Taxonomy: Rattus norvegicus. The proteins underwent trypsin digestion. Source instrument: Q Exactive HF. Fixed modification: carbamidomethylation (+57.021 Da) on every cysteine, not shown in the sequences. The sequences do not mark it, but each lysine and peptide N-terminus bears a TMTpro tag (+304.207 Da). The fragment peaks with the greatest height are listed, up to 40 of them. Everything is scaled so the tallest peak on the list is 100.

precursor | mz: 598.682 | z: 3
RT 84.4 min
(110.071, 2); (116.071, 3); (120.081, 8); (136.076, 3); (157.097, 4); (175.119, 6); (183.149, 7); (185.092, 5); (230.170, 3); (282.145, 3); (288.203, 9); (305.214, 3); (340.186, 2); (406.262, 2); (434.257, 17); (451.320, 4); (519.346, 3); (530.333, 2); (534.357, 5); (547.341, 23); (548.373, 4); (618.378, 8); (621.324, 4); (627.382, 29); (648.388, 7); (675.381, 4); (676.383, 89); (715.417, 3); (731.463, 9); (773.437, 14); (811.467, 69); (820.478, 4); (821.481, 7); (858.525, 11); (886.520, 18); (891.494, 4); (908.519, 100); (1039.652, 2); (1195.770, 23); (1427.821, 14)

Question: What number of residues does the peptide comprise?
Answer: Number of residues: 13.

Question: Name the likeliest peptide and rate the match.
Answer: ELEPLPPSPLELR
How sure: very high, 99%

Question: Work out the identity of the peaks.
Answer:
175.119 → y1
288.203 → y2
530.333 → y4
627.382 → y5
811.467 → y7
908.519 → y8
434.257 → b1
547.341 → b2
676.383 → b3
773.437 → b4
886.520 → b5
891.494 → y8-NH3
406.262 → a1
519.346 → a2
648.388 → a3
858.525 → a5
157.097 → int. PS-CO
185.092 → int. PS
282.145 → int. PPS
340.186 → int. LEP
621.324 → int. PPSPLE
305.214 → tag ion

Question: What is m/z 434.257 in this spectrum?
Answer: For m/z 434.257, the assignment is b1: the first residue (E), charge 1+.

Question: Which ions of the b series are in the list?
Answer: b1, b2, b3, b4 and b5.